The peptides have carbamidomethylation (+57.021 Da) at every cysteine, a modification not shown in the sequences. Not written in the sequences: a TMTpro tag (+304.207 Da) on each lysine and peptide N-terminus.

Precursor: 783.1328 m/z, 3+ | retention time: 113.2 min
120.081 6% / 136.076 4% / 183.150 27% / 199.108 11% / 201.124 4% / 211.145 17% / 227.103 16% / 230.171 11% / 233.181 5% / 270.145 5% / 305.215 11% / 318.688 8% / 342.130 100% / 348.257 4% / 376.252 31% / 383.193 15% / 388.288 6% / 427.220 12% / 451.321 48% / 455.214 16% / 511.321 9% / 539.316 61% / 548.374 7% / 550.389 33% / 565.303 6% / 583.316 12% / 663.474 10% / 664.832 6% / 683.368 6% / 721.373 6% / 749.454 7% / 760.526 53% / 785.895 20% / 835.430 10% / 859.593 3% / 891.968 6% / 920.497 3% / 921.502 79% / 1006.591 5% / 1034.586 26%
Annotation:
451.321 → y1
550.389 → y2
663.474 → y3
760.526 → y4
859.593 → y5
376.252 → b1
539.316 → b2
749.454 → b4
921.502 → b6
1034.586 → b7
348.257 → a1
511.321 → a2
1006.591 → a7
183.150 → internal PL-28
199.108 → internal PE-28
211.145 → internal PL
227.103 → internal PE
342.130 → internal PED
383.193 → internal PLGD
455.214 → internal DIPE
136.076 → imm Y
305.215 → whole tag
Best hit: AYPLGDIPEDLVPLVK
Reliability: secure, 99%
Modifications: only the fixed ones
Chemical formula: C98[13C]14H181N19[15N]4O30
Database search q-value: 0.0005
Precursor neutral mass: 2346.377 Da
Residues whose order the peaks leave open: P3-L4, G5-D6, P8-L11

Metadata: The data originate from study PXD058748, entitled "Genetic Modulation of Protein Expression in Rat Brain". Sample source (organism): Rattus norvegicus. The peptides result from digestion with trypsin. Instrument: Orbitrap Fusion (fragmentation by HCD).